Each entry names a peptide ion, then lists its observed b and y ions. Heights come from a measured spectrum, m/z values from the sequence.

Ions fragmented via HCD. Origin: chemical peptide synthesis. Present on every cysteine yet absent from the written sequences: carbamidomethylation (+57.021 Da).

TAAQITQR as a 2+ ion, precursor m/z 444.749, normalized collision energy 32
173.0921[650] b2, 175.1190[130] y1, 244.1292[90] b3, 303.1775[100] y2, 404.2252[400] y3, 517.3093[650] y4, 645.3679[480] y5, 716.4050[1000] y6, 787.4421[150] y7

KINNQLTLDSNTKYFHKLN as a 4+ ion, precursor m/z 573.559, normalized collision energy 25
133.0608[44] y1, 235.6397[22] b4++, 242.1863[22] b2, 246.1448[22] y2, 299.6690[253] b5++, 356.2110[99] b6++, 374.2398[44] y3, 406.7349[308] b7++, 417.8875[22] y10+++, 456.2299[33] y11+++,
470.2722[44] b4, 493.9245[121] y12+++, 511.2987[44] y4, 520.7904[11] b9++, 525.7902[11] y8++, 527.6071[143] y13+++, 565.3018[165] y14+++, 582.8116[33] y9++, 598.3307[539] b5, 626.3276[198] y10++,
658.3671[22] y5, 683.8411[648] y11++, 711.4148[176] b6, 735.8992[22] b13++, 740.3832[648] y12++, 790.9070[1000] y13++, 812.4625[110] b7, 821.4304[22] y6, 847.4490[121] y14++

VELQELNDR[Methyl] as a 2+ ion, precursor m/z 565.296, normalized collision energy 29
189.1346[190] y1, 229.1183[1000] b2, 304.1616[70] y2, 342.2024[60] b3, 394.6985[70] y6++, 418.2045[220] y3, 451.2405[200] y7++, 531.2885[370] y4, 660.3311[800] y5, 788.3897[570] y6,
901.4738[680] y7, 1030.5164[150] y8

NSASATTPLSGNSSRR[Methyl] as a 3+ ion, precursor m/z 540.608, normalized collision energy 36
189.1346[240] y1, 202.0822[380] b2, 273.1194[170] b3, 345.6857[20] y6++, 360.1514[10] b4, 389.2017[40] y7++, 445.7438[30] y8++, 494.2701[680] y9++, 544.7940[250] y10++, 595.3178[510] y11++,
630.8364[340] y12++, 674.3524[1000] y13++, 690.3641[40] y6, 709.8710[490] y14++, 753.3870[100] y15++, 777.3962[50] y7, 987.5330[100] y9

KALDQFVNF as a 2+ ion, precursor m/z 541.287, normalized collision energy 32
166.0863[1000] y1, 280.1292[590] y2, 313.2234[130] b3, 428.2504[150] b4, 556.3090[520] b5, 703.3774[970] b6, 802.4457[650] b7, 916.4887[260] b8

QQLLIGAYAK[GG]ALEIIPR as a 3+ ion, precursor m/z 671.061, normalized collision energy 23
175.1190[20] y1, 257.1244[110] b2, 272.1717[380] y2, 370.2085[70] b3, 370.7369[30] y6++, 385.2558[200] y3, 483.2926[70] b4, 498.3398[200] y4, 527.3244[120] y8++, 562.8430[110] y9++,
596.3766[80] b5, 600.8404[30] b10++, 627.3824[410] y5, 636.3589[70] b11++, 644.3746[100] y10++, 653.3981[10] b6, 679.8932[60] y11++, 692.9010[30] b12++, 708.4039[1000] y12++, 724.4352[60] b7,
740.4665[230] y6, 757.4223[40] b13++, 764.9459[530] y13++, 811.5036[190] y7, 813.9643[60] b14++, 821.4880[230] y14++, 870.5063[60] b15++, 878.0300[220] y15++, 887.4985[40] b8, 942.0593[10] y16++,
958.5356[30] b9, 1053.6415[30] y8, 1124.6786[10] y9

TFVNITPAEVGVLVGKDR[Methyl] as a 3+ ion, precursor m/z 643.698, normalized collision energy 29
189.1346[50] y1, 249.1234[600] b2, 304.1616[20] y2, 348.1918[100] b3, 351.2189[10] y6++, 429.2638[20] y8++, 432.2565[10] y3, 462.2347[80] b4, 478.7980[20] y9++, 489.2780[110] y4,
543.3193[30] y10++, 575.3188[50] b5, 578.8379[30] y11++, 588.3464[80] y5, 627.3643[1000] y12++, 676.3665[20] b6, 677.8881[940] y13++, 701.4304[110] y6, 734.4301[230] y14++, 791.4516[390] y15++,
800.4988[40] y7, 840.9858[350] y16++, 857.5203[210] y8, 956.5887[90] y9, 1085.6313[40] y10, 1156.6685[30] y11, 1253.7212[260] y12, 1354.7689[40] y13

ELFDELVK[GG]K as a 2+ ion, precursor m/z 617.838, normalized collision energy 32
147.1128[220] y1, 243.1339[400] b2, 389.2507[710] y2, 488.3191[600] y3, 496.7742[180] y7++, 505.2293[140] b4, 601.4032[420] y4, 730.4457[400] y5, 747.3560[70] b6, 845.4727[920] y6,
992.5411[1000] y7, 1105.6252[70] y8